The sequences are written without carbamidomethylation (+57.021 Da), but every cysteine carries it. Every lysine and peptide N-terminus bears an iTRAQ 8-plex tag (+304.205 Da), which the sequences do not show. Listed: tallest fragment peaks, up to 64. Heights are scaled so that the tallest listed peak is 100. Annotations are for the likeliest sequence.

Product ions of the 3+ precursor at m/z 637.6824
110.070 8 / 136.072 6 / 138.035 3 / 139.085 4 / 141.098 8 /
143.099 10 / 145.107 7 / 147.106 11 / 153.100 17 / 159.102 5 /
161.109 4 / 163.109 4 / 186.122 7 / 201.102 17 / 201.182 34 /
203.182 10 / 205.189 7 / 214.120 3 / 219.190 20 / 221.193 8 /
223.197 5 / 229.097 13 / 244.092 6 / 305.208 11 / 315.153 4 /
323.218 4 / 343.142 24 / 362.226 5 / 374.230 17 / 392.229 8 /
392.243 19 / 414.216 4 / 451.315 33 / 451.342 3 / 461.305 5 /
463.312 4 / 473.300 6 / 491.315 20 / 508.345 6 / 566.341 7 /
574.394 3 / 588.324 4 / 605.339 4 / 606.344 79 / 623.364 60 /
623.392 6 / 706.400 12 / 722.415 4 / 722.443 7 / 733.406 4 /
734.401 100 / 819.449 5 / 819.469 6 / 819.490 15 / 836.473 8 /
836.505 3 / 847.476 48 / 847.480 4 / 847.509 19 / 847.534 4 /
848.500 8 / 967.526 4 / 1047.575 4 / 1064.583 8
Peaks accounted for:
- y1 +K, 451.315
- y2 +D, 566.341
- y3 +G, 623.364
- y4 +V, 722.443
- y5 +N, 836.473
- y6 +M, 967.526
- y7 +P, 1064.583
- b1 +S, 392.243
- b2 +V, 491.315
- b3 +D, 606.344
- b4 +Q, 734.401
- b5 +L, 847.480
- y5-NH3, 819.449
- b2-H2O, 473.300
- b3-H2O, 588.324
- a2, 463.312
- a4, 706.400
- a5, 819.490
- int. NV, 214.120
- int. DQ, 244.092
- int. PMN, 343.142
Proposed peptide: SVDQLPMNVGDK
How sure: firm, 99%
Modifications: only the fixed ones
Molecular formula: C68[13C]14H139N21[15N]2O26S
Calculated monoisotopic mass: 1910.0393 Da
Bonds covered: 11 of 11
Measured neutral mass: 1910.025 Da

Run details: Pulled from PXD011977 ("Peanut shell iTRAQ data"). The sample analysed here came from Arachis hypogaea. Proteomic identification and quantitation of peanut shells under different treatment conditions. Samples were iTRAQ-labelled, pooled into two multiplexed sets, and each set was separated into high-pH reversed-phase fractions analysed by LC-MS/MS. Conditions of this sample: run type: fraction series; material: shell; extract: high-pH reversed-phase peptide fraction; itraq channels: mixed treatment conditions. Cleaved with trypsin. The spectra were recorded on TripleTOF 5600.